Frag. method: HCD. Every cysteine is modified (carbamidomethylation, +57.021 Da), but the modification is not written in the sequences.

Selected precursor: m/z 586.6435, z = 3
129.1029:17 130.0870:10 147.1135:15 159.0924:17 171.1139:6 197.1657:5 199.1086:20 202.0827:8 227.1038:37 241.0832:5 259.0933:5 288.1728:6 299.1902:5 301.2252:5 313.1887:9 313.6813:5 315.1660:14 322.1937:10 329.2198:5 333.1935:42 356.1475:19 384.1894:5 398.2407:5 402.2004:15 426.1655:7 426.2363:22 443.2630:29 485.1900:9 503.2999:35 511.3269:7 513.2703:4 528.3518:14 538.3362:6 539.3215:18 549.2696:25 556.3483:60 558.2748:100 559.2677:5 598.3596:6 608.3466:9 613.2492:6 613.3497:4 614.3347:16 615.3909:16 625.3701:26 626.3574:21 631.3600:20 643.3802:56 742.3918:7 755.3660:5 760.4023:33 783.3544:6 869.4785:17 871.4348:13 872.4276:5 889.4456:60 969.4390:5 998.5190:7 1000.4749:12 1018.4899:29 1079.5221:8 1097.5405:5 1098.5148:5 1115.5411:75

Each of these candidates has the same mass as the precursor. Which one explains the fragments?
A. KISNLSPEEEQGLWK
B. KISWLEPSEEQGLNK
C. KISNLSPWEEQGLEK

KISNLSPEEEQGLWK, labeled A. Matched b and y ions by option: 16 for A, 2 for B and 9 for C.

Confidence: 99%
Annotation:
- 129.10: y1-H2O
- 130.09: y1-NH3
- 147.11: y1
- 159.09: imm W
- 171.11: internal GL
- 199.11: internal PE-CO
- 202.08: internal SN
- 227.10: internal PE
- 241.08: internal EE-H2O
- 259.09: internal EE
- 301.23: a3
- 313.19: b6-H2O(2+)
- 313.68: b6-NH3(2+)
- 315.17: internal ISN
- 322.19: b6(2+)
- 329.22: b3
- 333.19: y2
- 356.15: internal PEE
- 402.20: internal SNLS
- 426.24: b4-NH3
- 443.26: b4
- 485.19: internal PEEE
- 503.30: y4
- 528.35: a5
- 538.34: b5-H2O
- 539.32: b5-NH3
- 549.27: y9-H2O(2+)
- 556.35: b5
- 558.27: y9(2+)
- 613.25: internal PEEEQ
- 614.33: y5-NH3
- 625.37: b6-H2O
- 626.36: b6-NH3
- 631.36: y5
- 643.38: b6
- 742.39: y6-H2O
- 760.40: y6
- 869.48: b8
- 871.43: y7-H2O
- 889.45: y7
- 998.52: b9
- 1000.47: y8-H2O
- 1018.49: y8
- 1097.54: y9-H2O
- 1098.51: y9-NH3
- 1115.54: y9